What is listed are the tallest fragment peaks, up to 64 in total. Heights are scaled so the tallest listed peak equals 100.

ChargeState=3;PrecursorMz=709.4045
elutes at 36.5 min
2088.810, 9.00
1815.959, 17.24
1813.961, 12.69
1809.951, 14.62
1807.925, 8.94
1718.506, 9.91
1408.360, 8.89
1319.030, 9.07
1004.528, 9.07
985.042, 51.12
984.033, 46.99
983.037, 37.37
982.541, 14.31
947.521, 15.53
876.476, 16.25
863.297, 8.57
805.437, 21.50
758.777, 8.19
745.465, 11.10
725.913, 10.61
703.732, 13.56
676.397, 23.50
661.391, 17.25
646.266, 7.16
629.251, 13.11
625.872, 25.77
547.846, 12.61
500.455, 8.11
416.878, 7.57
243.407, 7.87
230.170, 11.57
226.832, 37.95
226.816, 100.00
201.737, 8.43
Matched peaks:
625.872,b5 2+
676.397,y4
805.437,y5
661.391,b6 2+
876.476,y6
703.732,precursor-NH3 3+
725.913,b7 2+
1004.528,y7
Suggested sequence: [+304.2071]-K[+304.2071]QQEQAEGN[-17.0265]AK[+304.2071]
Match probability: 40%
Not ruled out: none in contention
Measured neutral mass: 2125.192 Da

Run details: Proteolysis was carried out with trypsin. Tandem mass spectra were obtained on Orbitrap Fusion Lumos.